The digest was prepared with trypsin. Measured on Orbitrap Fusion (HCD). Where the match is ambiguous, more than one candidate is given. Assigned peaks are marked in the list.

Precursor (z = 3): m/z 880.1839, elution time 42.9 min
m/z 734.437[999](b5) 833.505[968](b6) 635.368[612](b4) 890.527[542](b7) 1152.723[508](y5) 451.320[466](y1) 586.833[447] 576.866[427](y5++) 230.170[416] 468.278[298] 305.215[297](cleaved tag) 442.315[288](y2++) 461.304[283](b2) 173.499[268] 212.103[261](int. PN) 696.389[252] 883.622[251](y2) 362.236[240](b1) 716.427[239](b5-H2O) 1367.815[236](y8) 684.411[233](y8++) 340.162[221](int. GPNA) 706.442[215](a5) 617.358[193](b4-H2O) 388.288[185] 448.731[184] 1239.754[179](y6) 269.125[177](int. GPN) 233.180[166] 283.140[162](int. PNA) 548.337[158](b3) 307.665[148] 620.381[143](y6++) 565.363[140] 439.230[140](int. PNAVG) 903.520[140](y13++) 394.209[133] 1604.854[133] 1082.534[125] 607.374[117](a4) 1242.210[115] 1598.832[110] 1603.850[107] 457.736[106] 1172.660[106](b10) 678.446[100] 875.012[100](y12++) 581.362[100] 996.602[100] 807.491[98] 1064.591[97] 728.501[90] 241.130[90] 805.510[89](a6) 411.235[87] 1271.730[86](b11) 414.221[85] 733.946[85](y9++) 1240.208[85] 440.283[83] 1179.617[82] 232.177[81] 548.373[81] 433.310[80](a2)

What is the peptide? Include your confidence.
* (tmtpro)-GVSSVVGPNAVGASPGDK(tmtpro)K(tmtpro) [99%]
Likely interfering peptide: (tmtpro)-YIDQEELNK(tmtpro), 2+, precursor 880.49. Ions: y2 = 565.363, b2 = 581.362, y3 = 678.446, b3 = 696.389, y4 = 807.491, y6 = 1064.591, b6 = 1082.534, y7 = 1179.617